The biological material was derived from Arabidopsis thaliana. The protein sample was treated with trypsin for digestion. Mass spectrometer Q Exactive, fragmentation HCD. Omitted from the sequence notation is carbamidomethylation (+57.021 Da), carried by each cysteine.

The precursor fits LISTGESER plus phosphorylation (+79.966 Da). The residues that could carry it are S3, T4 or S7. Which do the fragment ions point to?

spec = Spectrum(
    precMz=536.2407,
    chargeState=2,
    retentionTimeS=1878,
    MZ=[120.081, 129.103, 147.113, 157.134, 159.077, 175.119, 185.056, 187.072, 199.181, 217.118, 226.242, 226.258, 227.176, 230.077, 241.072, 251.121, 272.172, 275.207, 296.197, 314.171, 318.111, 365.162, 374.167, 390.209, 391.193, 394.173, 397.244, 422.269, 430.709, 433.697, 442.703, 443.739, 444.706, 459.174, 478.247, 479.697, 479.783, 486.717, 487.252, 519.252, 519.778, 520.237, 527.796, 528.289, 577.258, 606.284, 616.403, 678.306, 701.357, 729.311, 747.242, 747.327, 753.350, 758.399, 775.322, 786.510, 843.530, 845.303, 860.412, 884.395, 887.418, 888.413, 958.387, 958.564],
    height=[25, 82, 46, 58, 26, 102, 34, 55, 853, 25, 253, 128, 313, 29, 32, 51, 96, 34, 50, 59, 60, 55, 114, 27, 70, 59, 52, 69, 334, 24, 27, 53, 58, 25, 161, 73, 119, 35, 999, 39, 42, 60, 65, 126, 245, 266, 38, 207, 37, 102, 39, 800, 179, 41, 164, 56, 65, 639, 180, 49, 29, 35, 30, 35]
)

With the modification on S3 there is a fit to b3 at 394.173 and y6 at 678.306; with it on T4 there is not. S3 fits y3 at 391.193, y5 at 577.258 and y6 at 678.306; the alternative, S7, fails to. Site assignment: S3 (LIS[+79.9663]TGESER).

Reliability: firm
Assignments: 159.077 [internal TG], 175.119 [y1], 187.072 [internal GE], 199.181 [a2], 227.176 [b2], 296.197 [b3-H3PO4], 374.167 [y3-NH3], 391.193 [y3], 394.173 [b3], 397.244 [b4-H3PO4], 430.709 [y8-H3PO4++], 479.697 [y8++], 487.252 [prec-H3PO4++], 520.237 [y4], 577.258 [y5], 678.306 [y6], 747.327 [y7-H3PO4], 845.303 [y7], 860.412 [y8-H3PO4], 958.387 [y8]